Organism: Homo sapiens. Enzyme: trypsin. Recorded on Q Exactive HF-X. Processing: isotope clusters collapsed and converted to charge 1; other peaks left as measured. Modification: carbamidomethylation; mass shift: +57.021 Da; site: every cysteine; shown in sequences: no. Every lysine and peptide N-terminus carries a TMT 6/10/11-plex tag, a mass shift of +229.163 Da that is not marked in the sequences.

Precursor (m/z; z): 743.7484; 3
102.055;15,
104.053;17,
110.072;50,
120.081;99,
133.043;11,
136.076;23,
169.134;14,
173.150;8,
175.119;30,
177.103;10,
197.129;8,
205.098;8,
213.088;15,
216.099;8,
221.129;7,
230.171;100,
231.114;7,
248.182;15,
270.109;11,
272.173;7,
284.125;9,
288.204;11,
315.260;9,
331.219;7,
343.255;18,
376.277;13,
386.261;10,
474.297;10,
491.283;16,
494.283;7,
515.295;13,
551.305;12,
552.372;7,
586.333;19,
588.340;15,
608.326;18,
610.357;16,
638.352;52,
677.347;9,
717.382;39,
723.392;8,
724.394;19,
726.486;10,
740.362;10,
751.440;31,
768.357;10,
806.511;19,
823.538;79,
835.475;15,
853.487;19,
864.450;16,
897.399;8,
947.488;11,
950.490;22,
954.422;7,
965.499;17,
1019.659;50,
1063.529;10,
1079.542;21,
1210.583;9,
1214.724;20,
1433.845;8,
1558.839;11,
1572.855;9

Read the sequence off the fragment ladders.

Precursor record: m/z 743.7484 | charge 3+ | neutral mass 2228.223 Da.

In the y series, reading runs from the C-terminus and begins at water plus a proton (19.018):
y1 175.119: +156.101 = R
y2 272.173: +97.054 = P
y4 726.486: +454.313 = perhaps K(+229.16) + P (order unknown)
y5 823.538: +97.052 = P
y7 1019.659: +196.121 = perhaps P + V (order unknown)
From the last y ion to the whole peptide (MH+): 1209.57 = a gap that this step does not resolve

Series: b; read from: N-terminus; start: a proton (1.007):
b1 343.255: +342.248 = L/I with the terminal +229.16
b2 474.297: +131.042 = M
b3 588.340: +114.043 = N
b4 717.382: +129.042 = E
b5 864.450: +147.068 = F
b6 965.499: +101.049 = T
b7 1079.542: +114.043 = N
b8 1210.583: +131.041 = M

Combined: LMNEFTNM[196.121]P[454.313]PR. These steps give only the mass of each gap. Any L could be I.

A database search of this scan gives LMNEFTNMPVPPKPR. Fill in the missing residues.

196.121: PV, 196.121 by calculation
454.313: PK[+229.1629], 454.311 by calculation
Total: 2228.222 Da calculated, 2228.223 Da from the precursor.

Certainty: 0.99
Peak annotations:
| m/z | ion |
|---|---|
| 230.17 | whole tag |
| 120.08 | immonium F |
| 823.54 | y5 |
| 1019.66 | y7 |
| 717.38 | b4 |
| 175.12 | y1 |
| 1079.54 | b7 |
| 806.51 | y5-NH3 |
| 343.26 | b1 |
| 965.50 | b6 |
| 104.05 | immonium M |
| 864.45 | b5 |
| 588.34 | b3 |
| 102.06 | immonium E |
| 947.49 | b6-H2O |
| 726.49 | y4 |
| 474.30 | b2 |
| 315.26 | a1 |
| 1210.58 | b8 |
| 272.17 | y2 |
| 552.37 | int. PPK |